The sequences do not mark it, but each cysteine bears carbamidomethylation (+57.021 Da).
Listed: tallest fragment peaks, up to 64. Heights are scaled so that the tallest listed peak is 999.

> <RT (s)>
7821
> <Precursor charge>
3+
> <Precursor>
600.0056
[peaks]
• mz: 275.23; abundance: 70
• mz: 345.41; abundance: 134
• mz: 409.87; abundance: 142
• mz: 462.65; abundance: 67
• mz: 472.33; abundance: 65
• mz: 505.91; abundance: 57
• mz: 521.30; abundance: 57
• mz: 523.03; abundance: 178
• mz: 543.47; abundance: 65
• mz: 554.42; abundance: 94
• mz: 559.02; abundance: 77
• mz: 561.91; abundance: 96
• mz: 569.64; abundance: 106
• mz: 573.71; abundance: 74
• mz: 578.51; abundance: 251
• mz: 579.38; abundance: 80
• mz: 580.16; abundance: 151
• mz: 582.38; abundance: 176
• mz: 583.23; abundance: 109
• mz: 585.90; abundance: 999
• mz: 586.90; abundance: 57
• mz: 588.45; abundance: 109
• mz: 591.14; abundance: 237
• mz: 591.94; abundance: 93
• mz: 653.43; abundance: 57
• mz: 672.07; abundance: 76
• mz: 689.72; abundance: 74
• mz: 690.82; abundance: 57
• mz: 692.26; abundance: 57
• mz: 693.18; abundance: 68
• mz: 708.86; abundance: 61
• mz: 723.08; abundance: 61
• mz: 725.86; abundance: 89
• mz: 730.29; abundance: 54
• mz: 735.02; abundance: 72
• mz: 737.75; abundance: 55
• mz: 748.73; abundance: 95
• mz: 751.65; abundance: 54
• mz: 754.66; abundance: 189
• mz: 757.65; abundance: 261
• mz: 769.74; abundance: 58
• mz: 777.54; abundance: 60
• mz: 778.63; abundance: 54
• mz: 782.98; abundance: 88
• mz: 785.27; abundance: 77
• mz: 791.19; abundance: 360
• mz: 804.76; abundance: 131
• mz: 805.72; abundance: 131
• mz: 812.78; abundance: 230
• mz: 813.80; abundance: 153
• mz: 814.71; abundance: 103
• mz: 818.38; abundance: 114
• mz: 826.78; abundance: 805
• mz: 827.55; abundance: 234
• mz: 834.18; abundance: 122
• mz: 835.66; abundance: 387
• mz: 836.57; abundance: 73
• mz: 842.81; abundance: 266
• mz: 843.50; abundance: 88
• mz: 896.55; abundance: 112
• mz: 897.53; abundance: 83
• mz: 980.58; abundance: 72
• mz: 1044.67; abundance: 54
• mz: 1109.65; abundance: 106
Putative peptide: (carb)-AGLIRVTPEELRAMAK
Confidence: 85%
Not ruled out: nothing close
Mass error: +1.0 ppm
Bond coverage: 10 of 15
Protein match: Protein YukE (yukE, C0SP85)
Position in protein: 2-17
Organism: Bacillus subtilis
Observed mass: 1796.995 Da
Fragment assignments: y6^2 345.41, y7^2 or y11-H2O^3 409.87, y9^2 523.03, b5 554.42, b6 653.43, b13^2 725.86, y13^2 757.65, b14^2 791.19, y7 818.38, b15^2 826.78, y15^2 842.81, b9 980.58, y9 1044.67, b10 1109.65

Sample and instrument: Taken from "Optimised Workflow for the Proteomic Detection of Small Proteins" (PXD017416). Taxon: Bacillus subtilis subsp. subtilis str. 168. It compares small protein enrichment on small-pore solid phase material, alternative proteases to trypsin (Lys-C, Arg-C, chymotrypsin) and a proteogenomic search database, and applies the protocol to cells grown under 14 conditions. The sample: strain: 168 trp+; material: cells; extract: Lys-C digest; method: LTQ Orbitrap Elite, CID. The protease used was trypsin. Peptides were fragmented with CID. Low-resolution MS/MS; allow 0.5 m/z on fragment masses.